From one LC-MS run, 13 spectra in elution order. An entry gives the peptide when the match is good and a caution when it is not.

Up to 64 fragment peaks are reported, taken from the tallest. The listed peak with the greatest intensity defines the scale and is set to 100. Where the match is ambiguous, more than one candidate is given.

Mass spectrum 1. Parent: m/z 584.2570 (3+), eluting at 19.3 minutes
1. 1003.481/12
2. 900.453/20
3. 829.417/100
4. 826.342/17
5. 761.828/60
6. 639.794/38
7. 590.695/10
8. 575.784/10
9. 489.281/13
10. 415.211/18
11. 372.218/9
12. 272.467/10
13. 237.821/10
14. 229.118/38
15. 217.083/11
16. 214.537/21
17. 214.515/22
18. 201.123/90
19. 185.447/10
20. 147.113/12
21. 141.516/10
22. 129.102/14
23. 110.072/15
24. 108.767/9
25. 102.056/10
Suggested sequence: VEDESSTCAPQDGREK, 0.99
Explained peaks: 147.113 y_1 +K, 489.281 y_4 +GRE, 829.417 y_7 +PQD, 415.211 y_7^2+, 900.453 y_8 +A, 1003.481 y_9 +C, 639.794 y_12^2+ +SST, 761.828 y_14^2+ +DE, 826.342 y_15^2+ +E, 229.118 b_2 +VE, 129.102 y_1-18, 201.123 a_2, 217.083 ES internal, 102.056 imm(E)

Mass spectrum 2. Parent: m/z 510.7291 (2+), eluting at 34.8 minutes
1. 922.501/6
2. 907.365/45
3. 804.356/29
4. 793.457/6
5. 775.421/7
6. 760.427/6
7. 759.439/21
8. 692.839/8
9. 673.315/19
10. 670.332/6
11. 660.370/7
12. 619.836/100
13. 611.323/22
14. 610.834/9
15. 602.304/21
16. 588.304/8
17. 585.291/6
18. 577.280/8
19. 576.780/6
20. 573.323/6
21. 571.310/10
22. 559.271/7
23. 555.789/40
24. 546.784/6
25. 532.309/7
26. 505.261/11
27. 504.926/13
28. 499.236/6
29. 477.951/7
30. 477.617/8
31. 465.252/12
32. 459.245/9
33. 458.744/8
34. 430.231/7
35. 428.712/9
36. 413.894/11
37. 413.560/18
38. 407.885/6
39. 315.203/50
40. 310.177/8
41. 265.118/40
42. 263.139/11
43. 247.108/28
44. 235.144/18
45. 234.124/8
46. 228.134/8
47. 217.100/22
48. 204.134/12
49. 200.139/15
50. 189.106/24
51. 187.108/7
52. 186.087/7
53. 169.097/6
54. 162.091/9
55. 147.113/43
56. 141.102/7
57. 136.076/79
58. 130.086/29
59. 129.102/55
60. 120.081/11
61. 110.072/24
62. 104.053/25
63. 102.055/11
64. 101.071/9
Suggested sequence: ICMNEDPAK, 0.99
Explained peaks: 147.113 y_1 +K, 315.203 y_3 +PA, 430.231 y_4 +D, 559.271 y_5 +E, 673.315 y_6 +N, 804.356 y_7 +M, 907.365 y_8 +C, 217.100 b_2 +IC, 129.102 y_1-18, 130.086 y_1-17, 200.139 y_2-18, 189.106 a_2, 102.055 imm(E), 104.053 imm(M)

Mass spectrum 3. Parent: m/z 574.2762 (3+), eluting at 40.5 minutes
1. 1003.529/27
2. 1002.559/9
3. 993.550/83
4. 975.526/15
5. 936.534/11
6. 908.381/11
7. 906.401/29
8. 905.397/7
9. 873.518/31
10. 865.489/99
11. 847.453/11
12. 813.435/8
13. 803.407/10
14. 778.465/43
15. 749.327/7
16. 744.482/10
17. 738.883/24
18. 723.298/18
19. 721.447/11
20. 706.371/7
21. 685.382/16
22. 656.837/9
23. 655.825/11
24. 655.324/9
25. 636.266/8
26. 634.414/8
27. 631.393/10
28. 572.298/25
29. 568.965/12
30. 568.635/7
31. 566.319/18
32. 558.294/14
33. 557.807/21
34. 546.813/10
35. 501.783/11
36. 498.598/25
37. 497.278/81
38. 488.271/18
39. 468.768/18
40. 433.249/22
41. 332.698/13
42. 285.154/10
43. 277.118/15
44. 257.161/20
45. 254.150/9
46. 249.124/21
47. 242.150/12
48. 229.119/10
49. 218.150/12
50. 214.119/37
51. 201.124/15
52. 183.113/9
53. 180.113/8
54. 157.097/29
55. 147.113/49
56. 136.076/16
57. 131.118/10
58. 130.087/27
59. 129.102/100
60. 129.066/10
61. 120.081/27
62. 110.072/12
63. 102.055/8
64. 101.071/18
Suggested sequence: RLQACLQGQSGADMDK, 0.90
Explained peaks: 147.113 y_1 +K, 636.266 y_6, 723.298 y_7 +S, 908.381 y_9 +GQ, 572.298 b_5, 685.382 b_6 +L, 813.435 b_7 +Q, 129.102 y_1-18, 130.087 y_1-17, 101.071 imm(Q)

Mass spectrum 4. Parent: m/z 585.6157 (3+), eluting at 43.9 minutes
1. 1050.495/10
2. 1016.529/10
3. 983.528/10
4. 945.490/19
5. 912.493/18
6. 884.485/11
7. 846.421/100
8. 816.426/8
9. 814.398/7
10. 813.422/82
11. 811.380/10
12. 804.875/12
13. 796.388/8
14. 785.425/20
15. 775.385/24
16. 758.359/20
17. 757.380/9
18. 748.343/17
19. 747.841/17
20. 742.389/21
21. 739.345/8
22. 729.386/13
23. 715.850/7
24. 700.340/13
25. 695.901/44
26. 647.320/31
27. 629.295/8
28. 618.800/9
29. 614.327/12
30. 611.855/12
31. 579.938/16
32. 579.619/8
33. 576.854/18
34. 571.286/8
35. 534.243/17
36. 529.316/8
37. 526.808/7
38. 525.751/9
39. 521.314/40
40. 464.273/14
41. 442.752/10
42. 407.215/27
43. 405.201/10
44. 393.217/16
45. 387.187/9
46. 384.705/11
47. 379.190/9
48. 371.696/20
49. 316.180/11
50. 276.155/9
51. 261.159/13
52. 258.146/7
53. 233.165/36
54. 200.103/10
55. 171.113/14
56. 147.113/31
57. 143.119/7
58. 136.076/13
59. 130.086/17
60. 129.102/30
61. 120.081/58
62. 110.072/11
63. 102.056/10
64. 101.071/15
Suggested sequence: FLEESVSM(ox)SPEERAK, 0.90
Explained peaks: 147.113 y_1 +K, 729.386 y_6, 816.426 y_7 +S, 1050.495 y_9 +SM(ox), 525.751 y_9^2+, 618.800 y_11^2+ +SV, 747.841 y_13^2+ +EE, 261.159 b_2 +FL, 804.875 b_14^2+, 129.102 y_1-18, 130.086 y_1-17, 614.327 y_5-18, 233.165 a_2, 579.619 prec-18^3+, 579.938 prec-17^3+, 102.056 imm(E), 120.081 imm(F), 748.343 y_13^2+ M+1

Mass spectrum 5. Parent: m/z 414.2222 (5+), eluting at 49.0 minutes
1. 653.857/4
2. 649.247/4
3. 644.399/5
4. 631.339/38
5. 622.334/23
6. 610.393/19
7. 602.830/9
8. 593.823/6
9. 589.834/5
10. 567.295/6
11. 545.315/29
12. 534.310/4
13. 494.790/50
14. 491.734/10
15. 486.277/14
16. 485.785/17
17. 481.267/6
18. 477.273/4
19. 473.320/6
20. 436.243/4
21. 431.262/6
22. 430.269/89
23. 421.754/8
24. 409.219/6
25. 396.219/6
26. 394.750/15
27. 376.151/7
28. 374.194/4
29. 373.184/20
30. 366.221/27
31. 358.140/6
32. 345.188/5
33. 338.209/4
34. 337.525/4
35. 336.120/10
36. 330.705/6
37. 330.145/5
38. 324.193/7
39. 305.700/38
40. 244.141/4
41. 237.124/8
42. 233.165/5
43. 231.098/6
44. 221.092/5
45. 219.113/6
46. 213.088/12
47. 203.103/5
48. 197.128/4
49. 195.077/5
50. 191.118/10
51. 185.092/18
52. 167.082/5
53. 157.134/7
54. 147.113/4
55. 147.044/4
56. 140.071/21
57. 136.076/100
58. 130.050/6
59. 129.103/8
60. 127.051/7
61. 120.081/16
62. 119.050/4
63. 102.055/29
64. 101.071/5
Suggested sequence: RSELEEQQMHLNVGLRK, 0.90
Explained peaks: 147.113 y_1 +K, 473.320 y_4 +GLR, 534.310 y_9^2+, 244.141 b_2 +RS, 373.184 b_3 +E, 129.103 y_1-18, 589.834 y_10-17^2+, 653.857 y_11-17^2+, 491.734 b_8-18^2+, 345.188 a_3, 101.071 imm(Q), 102.055 imm(E)

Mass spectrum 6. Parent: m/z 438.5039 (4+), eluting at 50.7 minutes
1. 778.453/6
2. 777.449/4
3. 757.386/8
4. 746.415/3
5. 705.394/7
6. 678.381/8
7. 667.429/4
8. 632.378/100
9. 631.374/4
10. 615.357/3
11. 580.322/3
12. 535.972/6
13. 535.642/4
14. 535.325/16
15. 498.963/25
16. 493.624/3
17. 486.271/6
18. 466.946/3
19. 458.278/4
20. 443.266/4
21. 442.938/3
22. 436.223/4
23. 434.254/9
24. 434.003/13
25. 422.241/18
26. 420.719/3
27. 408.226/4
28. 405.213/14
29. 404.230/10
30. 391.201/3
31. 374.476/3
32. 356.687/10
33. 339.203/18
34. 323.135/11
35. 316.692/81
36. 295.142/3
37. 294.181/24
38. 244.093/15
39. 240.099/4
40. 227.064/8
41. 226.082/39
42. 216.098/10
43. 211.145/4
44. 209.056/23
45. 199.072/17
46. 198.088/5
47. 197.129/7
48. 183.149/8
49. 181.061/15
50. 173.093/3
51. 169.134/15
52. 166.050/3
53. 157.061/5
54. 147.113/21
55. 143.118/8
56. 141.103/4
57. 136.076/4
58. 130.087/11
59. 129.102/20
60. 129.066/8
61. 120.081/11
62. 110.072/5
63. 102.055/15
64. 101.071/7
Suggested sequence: QQPAPRLTLRDLQSK, 0.90
Explained peaks: 147.113 y_1 +K, 746.415 y_6, 442.938 y_11^3+, 498.963 y_13^3+ +PA, 374.476 y_13^4+, 678.381 b_6, 535.642 b_14^3+, 129.102 y_1-18, 130.087 y_1-17, 173.093 y_3-17^2+, 240.099 b_2-17, 101.071 a_1, 434.003 prec-18^4+, 434.254 prec-17^4+, 535.972 b_14^3+ M+1

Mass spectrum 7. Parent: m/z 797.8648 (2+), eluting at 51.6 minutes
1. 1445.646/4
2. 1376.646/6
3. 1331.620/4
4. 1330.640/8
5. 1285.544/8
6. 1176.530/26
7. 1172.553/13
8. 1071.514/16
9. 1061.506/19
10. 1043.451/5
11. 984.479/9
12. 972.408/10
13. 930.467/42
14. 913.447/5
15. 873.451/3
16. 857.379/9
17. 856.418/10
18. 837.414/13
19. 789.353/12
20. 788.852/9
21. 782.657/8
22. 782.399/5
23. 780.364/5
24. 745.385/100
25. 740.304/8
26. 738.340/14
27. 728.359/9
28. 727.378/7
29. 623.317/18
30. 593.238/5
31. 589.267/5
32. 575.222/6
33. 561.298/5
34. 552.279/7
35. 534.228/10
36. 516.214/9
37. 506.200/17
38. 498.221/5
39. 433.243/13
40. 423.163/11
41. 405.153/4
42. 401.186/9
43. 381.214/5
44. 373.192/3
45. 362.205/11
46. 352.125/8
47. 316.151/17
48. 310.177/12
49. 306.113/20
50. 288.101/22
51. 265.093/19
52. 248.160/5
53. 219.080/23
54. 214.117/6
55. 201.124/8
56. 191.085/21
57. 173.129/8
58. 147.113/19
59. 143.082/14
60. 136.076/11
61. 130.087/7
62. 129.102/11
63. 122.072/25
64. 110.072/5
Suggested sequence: SMSLDMGQPSQANTK, 0.99
Explained peaks: 147.113 y_1 +K, 248.160 y_2 +T, 362.205 y_3 +N, 433.243 y_4 +A, 561.298 y_5 +Q, 745.385 y_7 +PS, 373.192 y_7^2+, 873.451 y_8 +Q, 930.467 y_9 +G, 1061.506 y_10 +M, 1176.530 y_11 +D, 1376.646 y_13 +SL, 219.080 b_2 +SM, 306.113 b_3 +S, 534.228 b_5 +LD, 129.102 y_1-18, 130.087 y_1-17, 727.378 y_7-18, 728.359 y_7-17, 856.418 y_8-17, 913.447 y_9-17, 288.101 b_3-18, 401.186 b_4-18, 516.214 b_5-18, 191.085 a_2, 788.852 prec-18^2+, 789.353 prec-17^2+, 173.129 SL-28 internal, 201.124 SL internal, 316.151 SLD internal

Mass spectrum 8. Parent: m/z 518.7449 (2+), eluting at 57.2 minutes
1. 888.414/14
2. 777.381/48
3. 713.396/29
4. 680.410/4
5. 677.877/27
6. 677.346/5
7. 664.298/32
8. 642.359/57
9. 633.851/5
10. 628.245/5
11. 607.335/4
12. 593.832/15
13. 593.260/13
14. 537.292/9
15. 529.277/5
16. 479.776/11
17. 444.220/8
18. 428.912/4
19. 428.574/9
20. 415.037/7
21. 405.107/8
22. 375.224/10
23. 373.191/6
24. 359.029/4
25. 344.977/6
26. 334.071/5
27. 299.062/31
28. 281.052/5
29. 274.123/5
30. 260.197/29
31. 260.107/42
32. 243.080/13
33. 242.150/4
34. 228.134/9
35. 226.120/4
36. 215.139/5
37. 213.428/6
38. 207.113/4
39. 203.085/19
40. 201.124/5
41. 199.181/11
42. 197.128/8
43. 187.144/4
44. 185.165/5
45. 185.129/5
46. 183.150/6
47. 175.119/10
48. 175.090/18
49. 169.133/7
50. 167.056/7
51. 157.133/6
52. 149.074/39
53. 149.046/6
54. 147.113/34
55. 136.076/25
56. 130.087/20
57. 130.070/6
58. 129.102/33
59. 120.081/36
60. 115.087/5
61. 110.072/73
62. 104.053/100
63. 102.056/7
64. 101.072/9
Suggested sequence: MQLACDDLK, 0.99
Explained peaks: 147.113 y_1 +K, 260.197 y_2 +L, 375.224 y_3 +D, 593.260 y_5 +CD, 664.298 y_6 +A, 777.381 y_7 +L, 260.107 b_2 +MQ, 373.191 b_3 +L, 129.102 y_1-18, 130.087 y_1-17, 888.414 y_8-17, 243.080 b_2-17, 334.071 CDD internal, 405.107 ACDD internal, 101.072 imm(Q), 104.053 imm(M)

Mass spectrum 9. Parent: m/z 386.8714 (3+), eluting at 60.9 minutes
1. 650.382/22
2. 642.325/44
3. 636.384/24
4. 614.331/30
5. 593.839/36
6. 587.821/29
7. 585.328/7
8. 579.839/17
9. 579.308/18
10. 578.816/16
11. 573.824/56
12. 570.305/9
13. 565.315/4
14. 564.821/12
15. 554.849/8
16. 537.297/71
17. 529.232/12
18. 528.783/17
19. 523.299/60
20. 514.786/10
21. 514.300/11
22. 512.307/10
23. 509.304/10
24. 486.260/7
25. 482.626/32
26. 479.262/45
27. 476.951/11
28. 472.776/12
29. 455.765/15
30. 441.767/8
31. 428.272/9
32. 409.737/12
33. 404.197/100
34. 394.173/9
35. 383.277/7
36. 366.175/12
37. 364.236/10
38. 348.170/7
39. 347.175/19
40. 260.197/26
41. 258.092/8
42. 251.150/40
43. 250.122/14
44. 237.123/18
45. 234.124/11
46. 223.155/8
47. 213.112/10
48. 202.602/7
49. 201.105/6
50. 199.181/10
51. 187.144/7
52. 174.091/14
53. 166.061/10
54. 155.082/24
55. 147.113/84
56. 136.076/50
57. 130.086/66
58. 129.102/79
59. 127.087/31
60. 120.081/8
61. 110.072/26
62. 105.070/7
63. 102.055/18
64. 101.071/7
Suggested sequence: LHLDYIGPCK, 0.99
Explained peaks: 147.113 y_1 +K, 250.122 y_2 +C, 347.175 y_3 +P, 174.091 y_3^2+, 404.197 y_4 +G, 202.602 y_4^2+, 251.150 b_2 +LH, 364.236 b_3 +L, 479.262 b_4 +D, 642.325 b_5 +Y, 129.102 y_1-18, 130.086 y_1-17, 223.155 a_2, 614.331 a_5, 258.092 GPC internal, 366.175 HLD internal, 110.072 imm(H), 136.076 imm(Y)

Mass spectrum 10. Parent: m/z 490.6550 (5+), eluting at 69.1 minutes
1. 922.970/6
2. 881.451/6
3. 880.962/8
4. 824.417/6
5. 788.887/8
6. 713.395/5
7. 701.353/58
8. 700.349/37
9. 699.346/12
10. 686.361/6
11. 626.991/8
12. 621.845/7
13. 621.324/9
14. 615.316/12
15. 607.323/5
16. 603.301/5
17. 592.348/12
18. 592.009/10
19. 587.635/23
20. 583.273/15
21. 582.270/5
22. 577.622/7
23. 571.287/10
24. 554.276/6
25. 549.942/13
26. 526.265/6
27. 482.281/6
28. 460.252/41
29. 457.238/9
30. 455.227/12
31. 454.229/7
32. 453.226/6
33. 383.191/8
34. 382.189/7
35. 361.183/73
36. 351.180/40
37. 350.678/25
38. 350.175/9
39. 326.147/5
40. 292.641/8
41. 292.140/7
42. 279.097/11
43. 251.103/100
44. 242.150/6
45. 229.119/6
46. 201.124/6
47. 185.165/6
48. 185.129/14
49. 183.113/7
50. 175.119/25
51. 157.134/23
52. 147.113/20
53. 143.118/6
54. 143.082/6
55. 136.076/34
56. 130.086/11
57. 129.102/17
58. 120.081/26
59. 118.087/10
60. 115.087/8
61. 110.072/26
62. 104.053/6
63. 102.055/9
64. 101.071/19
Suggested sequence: LAGLHDAILRMPHGYDTQVGER, 0.90
Explained peaks: 175.119 y_1 +R, 361.183 y_3 +GE, 460.252 y_4 +V, 185.129 b_2 +LA, 242.150 b_3 +G, 607.323 b_6 +LHD, 713.395 b_13^2+, 587.635 b_16^3+ +GYD, 621.324 b_17^3+ +T, 571.287 y_5-17, 157.134 a_2, 292.140 PHG internal, 101.071 imm(Q), 102.055 imm(E), 104.053 imm(M), 110.072 imm(H), 136.076 imm(Y)

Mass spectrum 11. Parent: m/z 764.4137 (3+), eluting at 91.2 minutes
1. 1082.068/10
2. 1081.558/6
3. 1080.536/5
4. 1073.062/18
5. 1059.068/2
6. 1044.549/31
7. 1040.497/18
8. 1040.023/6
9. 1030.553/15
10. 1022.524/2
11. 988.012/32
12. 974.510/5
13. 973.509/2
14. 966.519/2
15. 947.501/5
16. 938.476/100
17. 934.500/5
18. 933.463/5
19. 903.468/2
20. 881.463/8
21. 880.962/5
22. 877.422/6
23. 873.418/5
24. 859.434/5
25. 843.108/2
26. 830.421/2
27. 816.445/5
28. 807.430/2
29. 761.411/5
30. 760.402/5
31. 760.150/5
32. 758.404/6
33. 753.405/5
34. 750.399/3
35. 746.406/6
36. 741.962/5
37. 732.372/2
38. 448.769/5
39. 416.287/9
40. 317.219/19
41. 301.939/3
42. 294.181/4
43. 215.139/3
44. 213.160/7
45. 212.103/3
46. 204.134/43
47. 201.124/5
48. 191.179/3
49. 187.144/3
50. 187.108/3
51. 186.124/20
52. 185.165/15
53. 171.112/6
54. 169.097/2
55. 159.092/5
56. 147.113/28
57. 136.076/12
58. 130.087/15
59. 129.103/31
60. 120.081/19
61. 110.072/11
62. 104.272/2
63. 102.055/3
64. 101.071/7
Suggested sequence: GTAVAICRRLGIFGDTEDVLGK, 0.90
Explained peaks: 147.113 y_1 +K, 204.134 y_2 +G, 317.219 y_3 +L, 416.287 y_4 +V, 761.411 y_7 +TED, 933.463 y_9 +GD, 1080.536 y_10 +F, 760.402 y_14^2+, 816.445 b_16^2+, 880.962 b_17^2+ +E, 938.476 b_18^2+ +D, 988.012 b_19^2+ +V, 1044.549 b_20^2+ +L, 1073.062 b_21^2+ +G, 129.103 y_1-18, 130.087 y_1-17, 186.124 y_2-18, 187.108 y_2-17, 881.463 y_16-17^2+, 973.509 y_18-17^2+, 212.103 b_3-18, 807.430 b_16-18^2+, 758.404 prec-18^3+, 171.112 AV internal, 185.165 VL-28 internal, 213.160 VL internal, 102.055 imm(E), 120.081 imm(F)

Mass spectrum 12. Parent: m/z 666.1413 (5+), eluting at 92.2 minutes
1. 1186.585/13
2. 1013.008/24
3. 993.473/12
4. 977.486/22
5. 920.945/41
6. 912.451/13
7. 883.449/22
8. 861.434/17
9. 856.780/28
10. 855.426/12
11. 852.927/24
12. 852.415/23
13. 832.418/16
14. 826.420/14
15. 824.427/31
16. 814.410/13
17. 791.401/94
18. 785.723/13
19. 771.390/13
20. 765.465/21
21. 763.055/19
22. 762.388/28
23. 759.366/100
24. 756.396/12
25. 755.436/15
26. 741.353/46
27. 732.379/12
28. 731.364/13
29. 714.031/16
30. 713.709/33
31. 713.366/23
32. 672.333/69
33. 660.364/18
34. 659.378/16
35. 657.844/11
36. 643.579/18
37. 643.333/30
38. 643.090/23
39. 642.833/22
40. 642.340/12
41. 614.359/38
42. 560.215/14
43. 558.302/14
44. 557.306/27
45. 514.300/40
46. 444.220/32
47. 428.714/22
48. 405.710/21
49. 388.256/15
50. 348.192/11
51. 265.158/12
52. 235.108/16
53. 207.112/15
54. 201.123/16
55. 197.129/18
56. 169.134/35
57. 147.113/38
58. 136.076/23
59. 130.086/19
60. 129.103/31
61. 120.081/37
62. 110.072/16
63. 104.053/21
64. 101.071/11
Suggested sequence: SREAIDSPVSFLALHNQIRNMDSMPELQK, 0.99
Explained peaks: 147.113 y_1 +K, 388.256 y_3 +LQ, 614.359 y_5 +PE, 832.418 y_7 +SM, 731.364 y_12^2+, 852.415 y_14^2+ +NQ, 920.945 y_15^2+ +H, 977.486 y_16^2+ +L, 1013.008 y_17^2+ +A, 713.366 y_18^3+ +L, 762.388 y_19^3+ +F, 1186.585 y_20^2+ +S, 791.401 y_20^3+, 824.427 y_21^3+ +V, 856.780 y_22^3+ +P, 444.220 b_4, 557.306 b_5 +I, 672.333 b_6 +D, 759.366 b_7 +S, 428.714 b_8^2+ +P, 861.434 b_23^3+, 129.103 y_1-18, 130.086 y_1-17, 814.410 y_7-18, 741.353 b_7-18, 642.833 b_12-18^2+, 643.333 b_12-17^2+, 169.134 PV-28 internal, 197.129 PV internal, 207.112 SF-28 internal, 235.108 SF internal, 348.192 SFL internal, 101.071 imm(Q), 104.053 imm(M), 110.072 imm(H), 120.081 imm(F)

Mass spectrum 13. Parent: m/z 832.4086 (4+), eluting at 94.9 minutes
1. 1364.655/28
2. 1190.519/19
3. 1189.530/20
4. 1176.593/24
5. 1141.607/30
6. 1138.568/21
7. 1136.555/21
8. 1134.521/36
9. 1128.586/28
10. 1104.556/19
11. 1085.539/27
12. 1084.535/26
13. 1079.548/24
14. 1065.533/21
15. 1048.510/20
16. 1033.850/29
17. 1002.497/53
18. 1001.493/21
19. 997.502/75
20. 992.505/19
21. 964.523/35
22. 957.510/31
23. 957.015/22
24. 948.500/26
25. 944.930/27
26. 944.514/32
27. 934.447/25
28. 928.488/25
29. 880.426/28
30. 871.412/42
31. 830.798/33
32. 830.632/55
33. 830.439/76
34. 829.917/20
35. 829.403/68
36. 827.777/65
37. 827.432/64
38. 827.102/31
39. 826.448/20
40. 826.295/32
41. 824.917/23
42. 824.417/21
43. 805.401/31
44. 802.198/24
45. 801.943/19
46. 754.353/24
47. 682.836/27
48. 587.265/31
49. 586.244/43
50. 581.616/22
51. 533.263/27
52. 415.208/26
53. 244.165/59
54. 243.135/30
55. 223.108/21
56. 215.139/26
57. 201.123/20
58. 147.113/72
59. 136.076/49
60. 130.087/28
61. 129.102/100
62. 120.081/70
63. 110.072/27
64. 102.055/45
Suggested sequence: FGAYMQVHIQNDGPVTIELESPAPGAASSDPK, 0.60 / another sequence or form, 0.40
Explained peaks: 147.113 y_1 +K, 244.165 y_2 +P, 533.263 y_5 +SSD, 829.403 y_9, 415.208 y_9^2+, 997.502 y_11 +PA, 1084.535 y_12 +S, 934.447 b_8, 129.102 y_1-18, 130.087 y_1-17, 587.265 y_6-17, 871.412 b_16-17^2+, 1048.510 b_19-18^2+, 102.055 imm(E), 110.072 imm(H), 120.081 imm(F), 136.076 imm(Y), 1085.539 y_12 M+1

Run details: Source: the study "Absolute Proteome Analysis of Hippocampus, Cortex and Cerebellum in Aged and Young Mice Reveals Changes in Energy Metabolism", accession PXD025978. The sample was sourced from Mus musculus. For digestion, trypsin was used. The instrument in this experiment was Q Exactive HF; ions were fragmented by HCD.